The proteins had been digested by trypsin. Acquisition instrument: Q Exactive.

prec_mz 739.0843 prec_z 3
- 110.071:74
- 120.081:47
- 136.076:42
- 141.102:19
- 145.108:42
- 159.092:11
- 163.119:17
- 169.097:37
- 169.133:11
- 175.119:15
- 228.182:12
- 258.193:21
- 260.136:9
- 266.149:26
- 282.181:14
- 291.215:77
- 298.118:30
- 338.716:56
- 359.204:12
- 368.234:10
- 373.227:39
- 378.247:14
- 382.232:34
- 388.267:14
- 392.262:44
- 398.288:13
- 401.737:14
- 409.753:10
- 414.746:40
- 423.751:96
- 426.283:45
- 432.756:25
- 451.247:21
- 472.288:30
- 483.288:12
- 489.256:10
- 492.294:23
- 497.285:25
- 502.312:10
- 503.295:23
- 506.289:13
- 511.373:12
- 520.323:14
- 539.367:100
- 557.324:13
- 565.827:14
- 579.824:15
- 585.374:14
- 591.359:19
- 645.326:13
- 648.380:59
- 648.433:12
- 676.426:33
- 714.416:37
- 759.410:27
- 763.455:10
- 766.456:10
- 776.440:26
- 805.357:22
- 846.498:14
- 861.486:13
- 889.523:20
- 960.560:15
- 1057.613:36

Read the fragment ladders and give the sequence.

The neutral mass calculated from the precursor m/z 739.0843 and charge 3+ is 2214.231 Da.

Beginning at water plus a proton (19.018), read the y ions from the C-terminus:
y1 291.215: +272.197 = K(+144.10)
y2 392.262: +101.047 = T
y3 520.323: +128.061 = Q
y4 591.359: +71.036 = A
y5 648.380: +57.021 = G
y6 776.440: +128.060 = Q
y7 889.523: +113.083 = L/I
y8 960.560: +71.037 = A
y9 1057.613: +97.053 = P
Gap from the last y ion to MH+: 1157.63 = a gap (residues unknown)

Series: b; read from: N-terminus; start: a proton (1.007):
b? 426.283: +425.276 = a gap (residues unknown)
b? 539.367: +113.084 = L/I
b? 676.426: +137.059 = H
b? 763.455: +87.029 = S

Joining the ladders at b 763.455 and y 1057.613: 395.18 = a gap (residues unknown)

The steps fix {425.276}LHS{395.18}PALQGAQTK(itraq4), where a mass stands for residues that they leave open. L stands for leucine or isoleucine, which have the same mass.

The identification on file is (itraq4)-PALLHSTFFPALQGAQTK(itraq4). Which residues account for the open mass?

Gap 425.276 -> (itraq4)-PAL (425.276)
Gap 395.18 -> TFF (395.185)
Calculated mass 2214.240 Da; observed 2214.231 Da.

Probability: 0.99
Peak labels: y1 291.22 | y2 392.26 | y3 520.32 | y4 591.36 | y5 648.38 | y6 776.44 | y7 889.52 | y8 960.56 | y9 1057.61 | b3 426.28 | b4 539.37 | b5 676.43 | b5(2+) 338.72 | b6 763.46 | b6(2+) 382.23 | b7(2+) 432.76 | b8(2+) 506.29 | b9(2+) 579.82 | y3-18 502.31 | y3-17 503.30 | y6-17 759.41 | b6-18(2+) 373.23 | b7-18 846.50 | b7-18(2+) 423.75 | b8-18(2+) 497.29 | a3 398.29 | a4 511.37 | a5 648.43 | internal PA-28 141.10 | internal PA 169.10 | internal PAL 282.18 | imm H 110.07 | imm F 120.08 | whole tag 145.11